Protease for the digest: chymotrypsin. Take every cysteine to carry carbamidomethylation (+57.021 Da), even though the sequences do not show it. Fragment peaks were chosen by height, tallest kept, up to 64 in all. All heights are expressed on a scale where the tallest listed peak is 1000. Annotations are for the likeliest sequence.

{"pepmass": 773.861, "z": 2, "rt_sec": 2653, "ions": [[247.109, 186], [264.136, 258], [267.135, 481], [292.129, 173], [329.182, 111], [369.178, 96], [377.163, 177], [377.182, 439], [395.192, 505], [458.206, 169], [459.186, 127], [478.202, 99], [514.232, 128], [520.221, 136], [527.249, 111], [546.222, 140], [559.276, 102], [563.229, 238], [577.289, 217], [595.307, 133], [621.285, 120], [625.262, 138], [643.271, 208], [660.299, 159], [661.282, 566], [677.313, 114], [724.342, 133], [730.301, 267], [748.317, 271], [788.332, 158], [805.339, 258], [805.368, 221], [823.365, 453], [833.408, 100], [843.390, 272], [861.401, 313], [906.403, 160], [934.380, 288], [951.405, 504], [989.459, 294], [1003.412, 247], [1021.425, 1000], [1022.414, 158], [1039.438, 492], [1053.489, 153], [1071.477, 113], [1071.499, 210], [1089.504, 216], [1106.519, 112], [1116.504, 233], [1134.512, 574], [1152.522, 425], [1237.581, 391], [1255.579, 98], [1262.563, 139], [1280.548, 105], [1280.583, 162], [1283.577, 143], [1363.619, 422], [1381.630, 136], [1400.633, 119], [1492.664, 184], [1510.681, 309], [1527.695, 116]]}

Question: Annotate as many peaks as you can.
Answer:
264.136: a2
267.135: y2
292.129: b2
329.182: internal SIQ
369.178: internal PSPS
377.182: y3-H2O
395.192: y3
458.206: b4-H2O
459.186: b4-NH3
595.307: y5
643.271: b6-NH3
660.299: b6
661.282: internal PSPSYE
677.313: internal PSYESI
823.365: b7
1021.425: b9-H2O
1022.414: b9-NH3
1039.438: b9
1053.489: y9-H2O
1071.499: y9
1134.512: b10-H2O
1152.522: b10
1237.581: y11-H2O
1255.579: y11
1262.563: b11-H2O
1280.583: b11
1363.619: b12-H2O
1381.630: b12
1400.633: y12-H2O

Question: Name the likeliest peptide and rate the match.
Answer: QYPSPSYESIQTF - 0.99

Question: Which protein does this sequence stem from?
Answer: Serine/threonine-protein phosphatase BSU1 (BSU1, Q9LR78), residues 8 to 20; the same sequence is also encoded elsewhere (other genes: 2).

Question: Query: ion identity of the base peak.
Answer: It is b9-H2O at m/z 1021.425: the first 9 residues (QYPSPSYES), charge 1+ after loss of water.